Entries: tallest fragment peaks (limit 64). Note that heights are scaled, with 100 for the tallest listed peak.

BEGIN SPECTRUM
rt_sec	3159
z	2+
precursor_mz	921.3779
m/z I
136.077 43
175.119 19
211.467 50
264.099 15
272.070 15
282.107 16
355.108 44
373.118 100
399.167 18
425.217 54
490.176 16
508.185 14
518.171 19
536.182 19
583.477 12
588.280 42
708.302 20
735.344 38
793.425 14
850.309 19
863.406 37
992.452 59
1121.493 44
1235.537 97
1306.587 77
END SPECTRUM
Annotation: 175.119 is y1; 425.217 is y3; 588.280 is y4; 735.344 is y5; 863.406 is y6; 992.452 is y7; 1121.493 is y8; 1235.537 is y9; 1306.587 is y10; 272.070 is b2; 373.118 is b3; 536.182 is b4; 850.309 is b7; 355.108 is b3-H2O; 518.171 is b4-H2O; 508.185 is a4; 136.077 is Y immonium
First choice: [Gln->pyro-Glu]-QC[Carbamidomethyl]TYANEEQFYSYR [near certain]
Molecular formula: C81H108N20O28S; Calculated mass: 1840.7363 Da; Intensity explained: 82%; Backbone bonds with an ion: 11 of 13; Taxon: Brucella abortus; Neutral mass: 1840.741 Da

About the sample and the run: The biological source of the sample is Brucella abortus. Experimental condition: strain: 104-M; material: cells. The protein sample was treated with trypsin for digestion. MS used: Q Exactive.